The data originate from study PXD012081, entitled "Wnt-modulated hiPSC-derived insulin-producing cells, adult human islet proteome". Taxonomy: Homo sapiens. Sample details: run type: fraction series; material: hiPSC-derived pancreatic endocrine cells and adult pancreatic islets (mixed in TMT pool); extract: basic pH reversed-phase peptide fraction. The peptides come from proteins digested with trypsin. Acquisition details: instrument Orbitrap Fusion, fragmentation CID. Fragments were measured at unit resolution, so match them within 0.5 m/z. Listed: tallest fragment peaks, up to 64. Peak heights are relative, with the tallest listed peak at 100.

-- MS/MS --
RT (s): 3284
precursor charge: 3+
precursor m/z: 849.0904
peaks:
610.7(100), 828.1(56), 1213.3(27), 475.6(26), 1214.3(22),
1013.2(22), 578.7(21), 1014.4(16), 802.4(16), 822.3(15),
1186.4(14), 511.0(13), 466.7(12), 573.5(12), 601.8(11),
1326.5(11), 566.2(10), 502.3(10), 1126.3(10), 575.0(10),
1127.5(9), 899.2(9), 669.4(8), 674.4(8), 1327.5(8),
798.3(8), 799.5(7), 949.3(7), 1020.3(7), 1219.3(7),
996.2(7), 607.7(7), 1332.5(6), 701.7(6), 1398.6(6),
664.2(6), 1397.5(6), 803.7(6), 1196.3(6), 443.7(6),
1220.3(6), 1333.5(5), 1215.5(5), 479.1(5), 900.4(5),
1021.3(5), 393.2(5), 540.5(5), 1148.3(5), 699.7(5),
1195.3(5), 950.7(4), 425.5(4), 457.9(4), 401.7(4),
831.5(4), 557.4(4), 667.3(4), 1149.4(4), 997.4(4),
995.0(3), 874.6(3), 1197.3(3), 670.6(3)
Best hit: (+229.16)-GNTATQM(+15.99)AQALSLNTEEDIHR (prob. 0.99)
Chemical formula: C101[13C]4H174N31[15N]O39S | Calculated monoisotopic mass: 2544.2441 Da | Mass error: +2.1 ppm | Bond coverage: 14 of 20 | Source protein: Serpin B9 (SERPINB9, P50453) | Taxon: Homo sapiens | Observed mass: 2544.249 Da
Explained peaks: 669.4 -> y5 | 798.3 -> y6 | 899.2 -> y7 | 1013.2 -> y8 | 1126.3 -> y9 | 1213.3 -> y10 | 1326.5 -> y11 | 1397.5 -> y12 | 466.7 -> y12+++ | 502.3 -> b3 | 573.5 -> b4 | 674.4 -> b5 | 802.4 -> b6 | 949.3 -> b7 | 610.7 -> b10++ | 1332.5 -> b11 | 1186.4 -> b20++ | 900.4 -> y7 isotope | 1214.3 -> y10 isotope | 1327.5 -> y11 isotope | 1333.5 -> b11 isotope | 1398.6 -> y12 isotope